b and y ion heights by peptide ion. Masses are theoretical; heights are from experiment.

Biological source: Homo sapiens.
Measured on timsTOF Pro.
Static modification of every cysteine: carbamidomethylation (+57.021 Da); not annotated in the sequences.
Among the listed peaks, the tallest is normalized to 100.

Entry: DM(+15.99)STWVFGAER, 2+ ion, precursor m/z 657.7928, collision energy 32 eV
263.0696	41	b2
304.1616	18	y2
350.1017	25	b3
432.2201	100	y4
451.1493	29	b4
579.2885	79	y5
637.2286	31	b5
678.3569	57	y6
736.2971	22	b6
864.4363	64	y7
883.3655	28	b7
965.4839	35	y8
1052.5160	23	y9

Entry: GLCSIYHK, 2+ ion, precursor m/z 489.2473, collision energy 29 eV
284.1717	100	y2
331.1435	25	b3
418.1755	17	b4
447.2350	70	y3
560.3191	33	y4
647.3511	74	y5
807.3818	83	y6

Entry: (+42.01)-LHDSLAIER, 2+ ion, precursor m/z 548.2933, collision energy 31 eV
293.1608	14	b2
304.1616	23	y2
417.2456	8	y3
488.2827	22	y4
601.3668	21	y5
608.3038	26	b5
688.3988	92	y6
803.4258	100	y7
940.4847	27	y8

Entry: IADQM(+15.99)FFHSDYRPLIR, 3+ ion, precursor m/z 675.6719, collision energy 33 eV
288.2030	23	y2
300.1554	34	b3
409.2558	100	y6++
428.2140	11	b4
466.7693	28	y7++
498.3398	24	y4
510.2853	30	y8++
575.2494	32	b5
578.8147	74	y9++
652.3489	93	y10++
654.4410	19	y5
722.3178	16	b6
725.8831	44	y11++
799.4008	19	y12++
817.5043	27	y6
863.4301	39	y13++
869.3862	24	b7
920.9436	9	y14++
925.9484	24	b15++
956.4622	26	y15++
1019.5632	42	y8
1208.5040	20	b10